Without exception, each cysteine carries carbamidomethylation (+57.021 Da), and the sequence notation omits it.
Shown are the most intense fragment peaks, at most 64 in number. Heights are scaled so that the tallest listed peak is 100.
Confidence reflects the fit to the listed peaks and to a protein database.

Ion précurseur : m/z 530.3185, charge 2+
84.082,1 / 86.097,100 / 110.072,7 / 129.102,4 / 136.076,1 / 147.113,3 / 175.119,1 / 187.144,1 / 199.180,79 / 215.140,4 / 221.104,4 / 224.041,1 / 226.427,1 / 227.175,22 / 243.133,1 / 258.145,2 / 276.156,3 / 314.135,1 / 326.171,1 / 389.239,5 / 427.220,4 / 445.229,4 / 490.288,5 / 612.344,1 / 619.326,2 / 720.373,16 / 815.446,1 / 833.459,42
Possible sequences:
  LILTETLEK - 99%
Modified residues: none | Formula: C48H86N10O16 | Precursor mass error: +0.1 ppm | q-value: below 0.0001 | Protein match: DNA-directed RNA polymerase subunit Rpo4 (rpoF, A0A060HPQ3) | Protein's organism: Nitrososphaera viennensis | Precursor neutral mass: 1058.622 Da | Order not shown by the fragments: none
Fragment assignments: 84.082: imm K-NH3, 86.097: imm L/I, 129.102: y1-H2O, 147.113: y1, 187.144: internal-LT-CO, 199.180: a2, 215.140: internal-LT, 227.175: b2, 243.133: internal-LE, 258.145: y2-H2O, 276.156: y2, 389.239: y3, 445.229: internal-LTET, 490.288: y4, 619.326: y5, 720.373: y6, 815.446: y7-H2O, 833.459: y7

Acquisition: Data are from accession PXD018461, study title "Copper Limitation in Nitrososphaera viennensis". The sample was prepared from Nitrososphaera viennensis EN76. Sample details: strain: EN76; material: cells; treatment: copper limitation (TETA chelator); time: 13 days; extract: TRIzol protein extract. Digestion protease: trypsin. Note that the instrument was Q Exactive Plus. The software merged each recognised isotope cluster into one peak at charge 1.